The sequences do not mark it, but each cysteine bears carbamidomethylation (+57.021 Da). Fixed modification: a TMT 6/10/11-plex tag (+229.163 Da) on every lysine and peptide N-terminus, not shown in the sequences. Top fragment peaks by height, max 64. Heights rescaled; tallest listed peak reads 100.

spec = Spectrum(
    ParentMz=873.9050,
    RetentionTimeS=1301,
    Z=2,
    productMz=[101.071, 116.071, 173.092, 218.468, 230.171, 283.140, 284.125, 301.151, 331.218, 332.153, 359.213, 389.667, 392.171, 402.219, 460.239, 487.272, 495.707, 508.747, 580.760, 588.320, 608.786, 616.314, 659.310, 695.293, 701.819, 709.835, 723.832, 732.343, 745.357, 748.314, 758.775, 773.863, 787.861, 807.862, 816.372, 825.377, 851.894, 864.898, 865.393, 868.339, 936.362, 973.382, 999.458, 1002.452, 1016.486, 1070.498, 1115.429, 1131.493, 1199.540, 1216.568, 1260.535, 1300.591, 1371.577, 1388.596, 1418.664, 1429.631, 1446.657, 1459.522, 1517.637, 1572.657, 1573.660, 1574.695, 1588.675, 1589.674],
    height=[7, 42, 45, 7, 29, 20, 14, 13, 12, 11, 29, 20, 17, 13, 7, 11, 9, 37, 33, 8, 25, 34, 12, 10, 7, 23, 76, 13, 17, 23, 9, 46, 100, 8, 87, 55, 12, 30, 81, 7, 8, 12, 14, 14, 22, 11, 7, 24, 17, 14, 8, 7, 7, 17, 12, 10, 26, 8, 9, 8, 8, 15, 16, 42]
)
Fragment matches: 787.861: b11 2+ | 816.372: b12 2+ | 865.393: parent-NH3 2+ | 723.832: b10 2+ | 173.092: y2 | 116.071: y1 | 508.747: b6 2+ | 616.314: b3 | 864.898: parent-H2O 2+ | 359.213: b1 | 230.171: intact tag | 1446.657: b10 | 608.786: b8 2+ | 1131.493: y10 | 1016.486: b6 | 283.140: y3-H2O | 745.357: b4 | 1388.596: y12 | 1199.540: b8-NH3 | 1002.452: y9 | 284.125: y3-NH3 | 999.458: b6-NH3 | 1216.568: b8 | 301.151: y3 | 331.218: a1 | 659.310: b9 2+ | 1418.664: a10 | 1070.498: b7-NH3 | 487.272: b2 | 1429.631: b10-NH3 | 1260.535: y11 | 588.320: a3 | 807.862: b12-NH3 2+ | 1371.577: y12-NH3 | 101.071: immonium Q | 1300.591: b9-NH3
Likeliest peptide: EQEERDAETEQGP (confidence 99%)
Modifications: only the fixed ones
Molecular formula: C67[13C]4H112N19[15N]O31
Calculated mass: 1745.7907 Da
Precursor error: +2.7 ppm
Intensity explained: 67%
Cleavages seen: 10 of 12
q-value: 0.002
Protein: Kininogen-1 (Kng1, O08677)
Location: 409-421
Taxon: Mus musculus
Specificity: one end was not made by the enzyme

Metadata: Organism of origin: Mus musculus. Protease for the digest: trypsin. The instrument in this experiment was Q Exactive HF; ions were fragmented by HCD.